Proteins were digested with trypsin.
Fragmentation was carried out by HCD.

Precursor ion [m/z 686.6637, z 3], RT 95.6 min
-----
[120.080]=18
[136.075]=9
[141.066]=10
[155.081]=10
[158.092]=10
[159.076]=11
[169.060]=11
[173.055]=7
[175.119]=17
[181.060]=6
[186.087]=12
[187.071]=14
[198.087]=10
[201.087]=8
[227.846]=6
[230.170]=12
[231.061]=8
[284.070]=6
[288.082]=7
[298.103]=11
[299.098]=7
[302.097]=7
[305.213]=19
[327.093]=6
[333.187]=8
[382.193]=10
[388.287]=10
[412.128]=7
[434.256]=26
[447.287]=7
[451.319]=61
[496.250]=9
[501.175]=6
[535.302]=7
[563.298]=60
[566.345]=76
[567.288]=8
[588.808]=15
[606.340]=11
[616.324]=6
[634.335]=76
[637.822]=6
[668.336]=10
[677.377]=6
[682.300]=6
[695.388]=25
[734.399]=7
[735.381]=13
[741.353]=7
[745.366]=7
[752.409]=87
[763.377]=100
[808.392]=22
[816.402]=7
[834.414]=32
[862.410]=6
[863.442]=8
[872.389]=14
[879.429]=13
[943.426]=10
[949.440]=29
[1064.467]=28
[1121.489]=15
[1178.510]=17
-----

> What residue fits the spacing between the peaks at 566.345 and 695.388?
Here the gap is 129.043, a match for glutamate (E) with its residue mass of 129.043.

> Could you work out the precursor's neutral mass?
2056.969 Da, the result of (m/z minus 1.00728) times 3.

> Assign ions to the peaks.
451.319,y1 +K(tmtpro)
566.345,y2 +D
695.388,y3 +E
752.409,y4 +G
434.256,b1 +(tmtpro)-E
563.298,b2 +E
634.335,b3 +A
763.377,b4 +E
834.414,b5 +A
949.440,b6 +D
1064.467,b7 +D
1121.489,b8 +G
1178.510,b9 +G
677.377,y3-H2O
734.399,y4-H2O
735.381,y4-NH3
863.442,y5-NH3
616.324,b3-H2O
745.366,b4-H2O
816.402,b5-H2O
535.302,a2
606.340,a3
158.092,internal-GQ-CO
159.076,internal-AD-CO
173.055,internal-DG
186.087,internal-GQ
187.071,internal-AD
201.087,internal-EA
231.061,internal-DD
288.082,internal-DDG
302.097,internal-ADD
305.213,cleaved tag

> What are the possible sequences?
* (tmtpro)-EEAEADDGGQGEDK(tmtpro) - 99%

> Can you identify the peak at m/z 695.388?
m/z 695.388 is labelled y3, which refers to the last 3 residues (EDK), charge 1+.

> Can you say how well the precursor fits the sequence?
The calculated m/z equals 686.6633; accordingly, the error equals +0.5 ppm.

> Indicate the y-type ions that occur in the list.
y1, y2, y3 and y4.

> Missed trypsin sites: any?
Zero missed sites.